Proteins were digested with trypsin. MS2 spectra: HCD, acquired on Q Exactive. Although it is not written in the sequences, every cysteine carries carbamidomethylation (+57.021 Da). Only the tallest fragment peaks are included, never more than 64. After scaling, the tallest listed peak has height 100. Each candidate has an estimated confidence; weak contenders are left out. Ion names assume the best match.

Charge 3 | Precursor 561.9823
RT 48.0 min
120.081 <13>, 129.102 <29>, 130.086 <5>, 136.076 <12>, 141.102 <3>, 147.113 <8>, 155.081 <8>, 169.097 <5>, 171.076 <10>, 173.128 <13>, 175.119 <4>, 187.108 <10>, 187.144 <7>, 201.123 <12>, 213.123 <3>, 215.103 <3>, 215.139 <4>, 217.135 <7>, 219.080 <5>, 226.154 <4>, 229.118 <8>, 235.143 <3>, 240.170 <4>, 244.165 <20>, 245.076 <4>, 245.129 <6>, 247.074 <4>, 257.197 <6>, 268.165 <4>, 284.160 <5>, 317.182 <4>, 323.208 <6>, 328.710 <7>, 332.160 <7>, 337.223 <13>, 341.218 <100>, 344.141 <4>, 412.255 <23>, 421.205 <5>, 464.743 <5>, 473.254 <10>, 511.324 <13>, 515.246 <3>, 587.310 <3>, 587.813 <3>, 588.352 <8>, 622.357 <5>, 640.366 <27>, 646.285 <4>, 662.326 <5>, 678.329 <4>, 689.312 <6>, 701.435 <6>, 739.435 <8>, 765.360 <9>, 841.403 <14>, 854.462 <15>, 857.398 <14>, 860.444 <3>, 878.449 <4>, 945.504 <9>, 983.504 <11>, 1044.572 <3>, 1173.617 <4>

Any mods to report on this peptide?
Negative.

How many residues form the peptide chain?
It contains 15 residues.

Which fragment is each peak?
m/z 120.08: F immonium
m/z 129.10: b_2^2
m/z 130.09: y_1-NH3
m/z 141.10: int(AP-CO)
m/z 147.11: y_1
m/z 169.10: int(AP)
m/z 173.13: int(SI-CO)
m/z 187.11: int(DV-CO)
m/z 201.12: int(SI)
m/z 215.10: int(DV)
m/z 217.14: int(PF-CO)
m/z 226.15: y_2-H2O
m/z 229.12: int(VE)
m/z 240.17: b_2-NH3
m/z 244.17: y_2
m/z 245.08: int(ED)
m/z 245.13: int(PF)
m/z 257.20: b_2
m/z 268.17: int(VAP)
m/z 323.21: y_3-H2O
m/z 332.16: int(PFS)
m/z 337.22: b_3-NH3
m/z 341.22: y_3
m/z 412.26: y_4
m/z 464.74: b_8-NH3^2
m/z 473.25: b_8^2
m/z 511.32: y_5
m/z 587.31: b_10^2
m/z 587.81: b_10^2 13C
m/z 588.35: b_5
m/z 622.36: y_6-H2O
m/z 640.37: y_6
m/z 689.31: int(PFSIED)
m/z 701.44: b_6
m/z 739.44: y_7
m/z 854.46: y_8
m/z 945.50: b_8
m/z 983.50: y_9
m/z 1044.57: b_9
m/z 1173.62: b_10

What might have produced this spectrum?
#1 KKPFSIEDVEVAPPK	firm

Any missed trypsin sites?
1, C-terminal to K1.